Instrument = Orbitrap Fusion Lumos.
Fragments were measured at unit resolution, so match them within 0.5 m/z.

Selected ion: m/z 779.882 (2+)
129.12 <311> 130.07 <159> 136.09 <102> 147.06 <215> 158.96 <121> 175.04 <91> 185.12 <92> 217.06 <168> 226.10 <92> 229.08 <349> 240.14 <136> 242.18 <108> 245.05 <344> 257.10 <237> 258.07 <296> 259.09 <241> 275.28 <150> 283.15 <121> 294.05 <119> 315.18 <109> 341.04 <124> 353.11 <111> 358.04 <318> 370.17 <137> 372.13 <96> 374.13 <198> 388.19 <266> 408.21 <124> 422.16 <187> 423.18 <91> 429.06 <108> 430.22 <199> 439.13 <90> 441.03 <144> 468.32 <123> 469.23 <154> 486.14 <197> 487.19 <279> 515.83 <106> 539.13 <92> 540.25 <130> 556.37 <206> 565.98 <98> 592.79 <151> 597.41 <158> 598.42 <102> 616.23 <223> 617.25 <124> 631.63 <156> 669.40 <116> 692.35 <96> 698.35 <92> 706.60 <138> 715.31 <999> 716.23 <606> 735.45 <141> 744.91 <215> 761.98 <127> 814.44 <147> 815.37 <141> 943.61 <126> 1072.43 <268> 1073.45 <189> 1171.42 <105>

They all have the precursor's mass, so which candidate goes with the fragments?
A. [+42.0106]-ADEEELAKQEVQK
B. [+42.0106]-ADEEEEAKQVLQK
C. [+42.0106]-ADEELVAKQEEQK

B - [+42.0106]-ADEEEEAKQVLQK.

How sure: 99%
Fragment annotation:
147.06,y1
275.28,y2
388.19,y3
814.44,y7
943.61,y8
229.08,b2
358.04,b3
616.23,b5
1171.42,b10
129.12,y1-H2O
257.10,y2-H2O
258.07,y2-NH3
370.17,y3-H2O
597.41,y5-H2O
469.23,y4-H2O or b4-H2O
487.19,y4 or b4
1072.43,b9 or y9